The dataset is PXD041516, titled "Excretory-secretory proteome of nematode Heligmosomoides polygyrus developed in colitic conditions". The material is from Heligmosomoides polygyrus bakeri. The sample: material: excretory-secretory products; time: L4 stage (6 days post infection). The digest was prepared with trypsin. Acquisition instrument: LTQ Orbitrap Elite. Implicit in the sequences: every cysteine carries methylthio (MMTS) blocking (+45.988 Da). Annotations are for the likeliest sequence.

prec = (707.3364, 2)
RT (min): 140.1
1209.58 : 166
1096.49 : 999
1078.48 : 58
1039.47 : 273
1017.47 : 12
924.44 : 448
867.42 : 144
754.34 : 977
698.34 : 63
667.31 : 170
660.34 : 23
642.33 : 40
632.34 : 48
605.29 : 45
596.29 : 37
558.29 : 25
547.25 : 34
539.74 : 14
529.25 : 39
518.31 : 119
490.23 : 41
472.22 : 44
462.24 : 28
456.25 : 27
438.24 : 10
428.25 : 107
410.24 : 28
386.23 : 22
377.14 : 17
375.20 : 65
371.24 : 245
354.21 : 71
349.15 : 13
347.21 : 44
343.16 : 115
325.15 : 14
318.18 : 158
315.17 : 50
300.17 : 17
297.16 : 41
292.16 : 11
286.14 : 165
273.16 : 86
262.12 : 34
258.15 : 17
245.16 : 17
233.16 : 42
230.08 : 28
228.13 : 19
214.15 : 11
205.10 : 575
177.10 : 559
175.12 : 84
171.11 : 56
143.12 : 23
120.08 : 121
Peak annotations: 175.12 y1, 371.24 y3, 518.31 y4, 667.31 y5, 754.34 y6, 867.42 y7, 924.44 y8, 1039.47 y9, 1096.49 y10, 1209.58 y11, 605.29 y11 2+, 205.10 b2, 318.18 b3, 375.20 b4, 490.23 b5, 547.25 b6, 660.34 b7, 354.21 y3-NH3, 1078.48 y10-H2O, 539.74 y10-H2O 2+, 596.29 y11-H2O 2+, 300.17 b3-H2O, 472.22 b5-H2O, 529.25 b6-H2O, 642.33 b7-H2O, 177.10 a2, 347.21 a4, 462.24 a5, 632.34 a7, 698.34 precursor-H2O 2+, 143.12 internal LG-CO, 171.11 internal LG, 230.08 internal GDG, 258.15 internal GIS, 286.14 internal LGD, 343.16 internal LGDG, 120.08 imm(F)
Candidate: GFLGDGISCFPVR
Reliability: 0.99
Mods: only the fixed ones
Theoretical neutral mass: 1412.6581 Da
Share of listed intensity explained: 91%
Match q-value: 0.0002
Specificity: one end was not made by the enzyme